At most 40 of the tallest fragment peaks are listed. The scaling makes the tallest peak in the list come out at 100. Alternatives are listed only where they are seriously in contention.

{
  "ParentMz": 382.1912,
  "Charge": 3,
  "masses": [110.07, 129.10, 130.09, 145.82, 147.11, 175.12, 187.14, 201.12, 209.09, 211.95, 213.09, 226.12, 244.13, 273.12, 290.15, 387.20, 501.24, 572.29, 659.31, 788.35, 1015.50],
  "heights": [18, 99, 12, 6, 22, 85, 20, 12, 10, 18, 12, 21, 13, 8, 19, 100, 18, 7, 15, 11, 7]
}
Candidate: IDKESANPDR
Est. probability: 0.99
Mods: none
Theoretical neutral mass: 1143.5520 Da
Matched intensity: 56%
Bonds covered: 7 of 9
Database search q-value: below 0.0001
Species: Bacillus subtilis
Precursor neutral mass: 1143.552 Da
Residues whose order the peaks leave open: I1-K3
Fragment ions: 387.20 = y3; 175.12 = y1; 290.15 = y2; 501.24 = y4; 659.31 = y6; 244.13 = int DK; 201.12 = a2; 213.09 = int PD; 788.35 = y7; 273.12 = y2-NH3; 572.29 = y5

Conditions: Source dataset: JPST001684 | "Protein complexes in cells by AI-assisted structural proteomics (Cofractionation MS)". The sample was sourced from Bacillus subtilis subsp. subtilis str. 168. Peptides were produced with trypsin as the protease. The instrument used was Q Exactive.